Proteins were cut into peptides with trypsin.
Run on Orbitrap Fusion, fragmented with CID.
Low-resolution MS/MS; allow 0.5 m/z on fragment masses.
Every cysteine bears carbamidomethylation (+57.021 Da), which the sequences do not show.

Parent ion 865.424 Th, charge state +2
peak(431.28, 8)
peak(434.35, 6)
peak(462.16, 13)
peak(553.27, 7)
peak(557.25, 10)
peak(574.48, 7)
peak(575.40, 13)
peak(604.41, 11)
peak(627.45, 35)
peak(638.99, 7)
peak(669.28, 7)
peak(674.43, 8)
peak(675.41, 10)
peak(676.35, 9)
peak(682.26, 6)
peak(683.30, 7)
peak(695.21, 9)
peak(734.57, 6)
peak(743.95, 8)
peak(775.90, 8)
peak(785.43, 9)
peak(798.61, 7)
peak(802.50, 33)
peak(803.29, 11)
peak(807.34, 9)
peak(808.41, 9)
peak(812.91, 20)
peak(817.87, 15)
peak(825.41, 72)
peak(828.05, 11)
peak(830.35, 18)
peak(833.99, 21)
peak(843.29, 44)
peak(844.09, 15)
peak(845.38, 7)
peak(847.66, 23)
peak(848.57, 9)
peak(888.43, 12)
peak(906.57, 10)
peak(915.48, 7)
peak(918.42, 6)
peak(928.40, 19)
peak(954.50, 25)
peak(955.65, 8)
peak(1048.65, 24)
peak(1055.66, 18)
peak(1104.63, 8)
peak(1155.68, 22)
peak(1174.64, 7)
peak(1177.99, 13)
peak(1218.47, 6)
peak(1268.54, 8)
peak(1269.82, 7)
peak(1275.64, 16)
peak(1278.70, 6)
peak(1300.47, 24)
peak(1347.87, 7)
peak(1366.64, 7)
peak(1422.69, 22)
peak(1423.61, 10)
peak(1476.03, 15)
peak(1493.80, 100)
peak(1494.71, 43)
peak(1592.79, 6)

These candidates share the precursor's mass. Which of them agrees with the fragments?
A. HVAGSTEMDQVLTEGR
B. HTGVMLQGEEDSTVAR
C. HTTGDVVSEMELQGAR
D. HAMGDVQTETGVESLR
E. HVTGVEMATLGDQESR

A - HVAGSTEMDQVLTEGR. The number of matched b and y ions is 17 for A, 3 for B, 3 for C, 2 for D and 4 for E.

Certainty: 0.99
Fragment matches: 434.35 (b5-H2O+); 462.16 (y4+); 553.27 (b6+); 575.40 (y5+); 674.43 (y6+); 682.26 (b7+); 683.30 (y12++); 785.43 (y7-NH3+ or a8+); 802.50 (y7+); 928.40 (b9+); 1048.65 (y9+); 1155.68 (b11+); 1268.54 (b12+); 1278.70 (y11+); 1347.87 (y12-H2O+); 1422.69 (y13+); 1423.61 (y13+ isotope); 1493.80 (y14+); 1494.71 (y14+ isotope); 1592.79 (y15+)